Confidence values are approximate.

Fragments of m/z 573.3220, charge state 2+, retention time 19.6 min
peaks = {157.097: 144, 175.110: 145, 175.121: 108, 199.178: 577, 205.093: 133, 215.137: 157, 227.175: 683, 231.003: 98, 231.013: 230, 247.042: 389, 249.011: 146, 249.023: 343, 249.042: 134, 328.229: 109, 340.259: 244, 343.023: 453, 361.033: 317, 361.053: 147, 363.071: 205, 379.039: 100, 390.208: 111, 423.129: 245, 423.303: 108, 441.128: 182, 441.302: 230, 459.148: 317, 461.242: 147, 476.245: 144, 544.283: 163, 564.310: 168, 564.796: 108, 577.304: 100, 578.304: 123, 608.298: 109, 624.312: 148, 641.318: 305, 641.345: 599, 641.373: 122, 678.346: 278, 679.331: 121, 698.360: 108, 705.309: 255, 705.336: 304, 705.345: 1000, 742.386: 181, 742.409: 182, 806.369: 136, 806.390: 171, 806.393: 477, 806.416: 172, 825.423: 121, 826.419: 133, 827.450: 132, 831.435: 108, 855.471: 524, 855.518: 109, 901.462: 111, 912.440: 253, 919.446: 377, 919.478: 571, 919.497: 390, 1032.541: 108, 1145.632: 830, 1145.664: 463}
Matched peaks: y1 +R 175.12 | y4 +AGS 390.21 | y5 +A 461.24 | y7 +PM(+15.99) 705.34 | y8 +T 806.39 | y9 +L 919.48 | y10 +L 1032.54 | b2 +IL 227.18 | b3 +L 340.26 | b4 +T 441.30 | y6-CH4SO 544.28 | y8-CH4SO 742.39 | y9-CH4SO 855.47 | y9-H2O 901.46 | b4-H2O 423.30 | a2 199.18 | precursor-H2O++ 564.31 | precursor 1145.63
Top hit: ILLTPM(+15.99)AAGSR [99%]
Mods: oxidation on M6; Calculated mass: 1144.6274 Da; Error: +1.8 ppm; Share of listed intensity explained: 34%; Bonds covered: 7 of 10; Protein: Collagen alpha-1(XII) chain (Col12a1, Q60847); Residues: 366-376; Protein's organism: Mus musculus; Stretches of unproven order: P5-M6, A8-S10

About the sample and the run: Source species: Mus musculus. Conditions of this sample: strain: C57BL/6J; material: periodontal ligament, mesial side (compression); treatment: orthodontic tooth movement (Ni-Ti coil spring, 25 gf); time: 14 days. Digested with trypsin. Source instrument: TripleTOF 5600.